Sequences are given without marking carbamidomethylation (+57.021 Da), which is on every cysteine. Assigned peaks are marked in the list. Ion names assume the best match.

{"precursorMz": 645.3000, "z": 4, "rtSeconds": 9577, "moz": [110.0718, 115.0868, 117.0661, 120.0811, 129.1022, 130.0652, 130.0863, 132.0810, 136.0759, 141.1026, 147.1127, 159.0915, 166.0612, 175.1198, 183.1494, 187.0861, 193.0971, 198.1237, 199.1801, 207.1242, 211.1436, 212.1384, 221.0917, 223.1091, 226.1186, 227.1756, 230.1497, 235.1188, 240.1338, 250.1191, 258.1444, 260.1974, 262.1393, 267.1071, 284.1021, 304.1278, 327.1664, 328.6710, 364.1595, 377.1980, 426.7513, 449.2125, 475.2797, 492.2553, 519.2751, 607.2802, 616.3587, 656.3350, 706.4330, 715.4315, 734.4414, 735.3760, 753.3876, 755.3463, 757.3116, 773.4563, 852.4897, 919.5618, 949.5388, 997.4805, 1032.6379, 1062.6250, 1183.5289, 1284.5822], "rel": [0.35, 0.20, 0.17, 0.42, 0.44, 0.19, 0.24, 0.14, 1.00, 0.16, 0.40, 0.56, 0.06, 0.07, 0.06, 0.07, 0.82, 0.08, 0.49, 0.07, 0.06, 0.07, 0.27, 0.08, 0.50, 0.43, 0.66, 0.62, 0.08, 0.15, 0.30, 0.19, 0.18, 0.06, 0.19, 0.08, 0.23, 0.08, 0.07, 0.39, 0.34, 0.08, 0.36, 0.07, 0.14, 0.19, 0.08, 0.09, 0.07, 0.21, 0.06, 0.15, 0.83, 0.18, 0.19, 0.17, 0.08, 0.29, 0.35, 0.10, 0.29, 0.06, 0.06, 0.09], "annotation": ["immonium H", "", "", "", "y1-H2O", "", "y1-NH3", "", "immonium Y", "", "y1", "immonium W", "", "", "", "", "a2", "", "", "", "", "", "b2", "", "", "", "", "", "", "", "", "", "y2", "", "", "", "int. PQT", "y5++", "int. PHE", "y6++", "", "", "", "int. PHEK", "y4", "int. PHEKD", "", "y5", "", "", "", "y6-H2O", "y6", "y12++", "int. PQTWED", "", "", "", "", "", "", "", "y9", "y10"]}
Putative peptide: GYIWN(deam)YGTLPQTWEDPHEKDK, 0.80 or GYIWNYGTLPQTWEDPHEKDK at M+1, 0.05 or something else, 0.15
Protein: Inorganic pyrophosphatase 2, mitochondrial (PPA2, Q9H2U2) | Protein positions: 137-157 | Protein's organism: Homo sapiens | Neutral mass: 2577.171 Da

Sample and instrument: Sampled organism(s): Homo sapiens. Sample conditions: material: peripheral blood mononuclear cells; treatment: inflammatory stimulation; extract: cytoplasmic protein fraction; method: Q Exactive, shotgun LC-MS/MS. The protein sample was treated with trypsin for digestion. The data were collected using HCD fragmentation.